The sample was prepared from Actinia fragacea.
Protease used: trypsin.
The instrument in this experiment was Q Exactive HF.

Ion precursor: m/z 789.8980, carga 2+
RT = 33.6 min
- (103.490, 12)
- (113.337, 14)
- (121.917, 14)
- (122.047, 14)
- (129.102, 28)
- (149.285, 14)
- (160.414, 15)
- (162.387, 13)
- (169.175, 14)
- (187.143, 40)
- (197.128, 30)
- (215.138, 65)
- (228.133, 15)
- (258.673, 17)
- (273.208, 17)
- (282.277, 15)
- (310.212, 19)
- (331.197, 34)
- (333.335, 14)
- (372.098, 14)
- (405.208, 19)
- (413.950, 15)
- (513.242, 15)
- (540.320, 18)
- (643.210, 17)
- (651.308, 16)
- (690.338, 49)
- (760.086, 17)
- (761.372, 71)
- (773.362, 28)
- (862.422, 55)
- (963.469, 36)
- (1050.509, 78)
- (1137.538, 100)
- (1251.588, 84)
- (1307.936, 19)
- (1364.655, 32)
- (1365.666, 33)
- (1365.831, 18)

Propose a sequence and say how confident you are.
ITINSSTTAGEVTER
Confidence: fairly high

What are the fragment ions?
- 405.208: y3
- 690.338: y6
- 761.372: y7
- 862.422: y8
- 963.469: y9
- 1050.509: y10
- 1137.538: y11
- 1251.588: y12
- 1364.655: y13
- 215.138: b2
- 197.128: b2-H2O
- 310.212: b3-H2O
- 187.143: a2
- 228.133: internal-IN
- 1365.666: y13 iso1

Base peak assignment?
m/z 1137.538 = y11; the last 11 residues (SSTTAGEVTER), charge 1+.

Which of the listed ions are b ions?
b2.

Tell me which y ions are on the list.
y3, y6, y7, y8, y9, y10, y11, y12 and y13.

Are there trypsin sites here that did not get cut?
None were missed.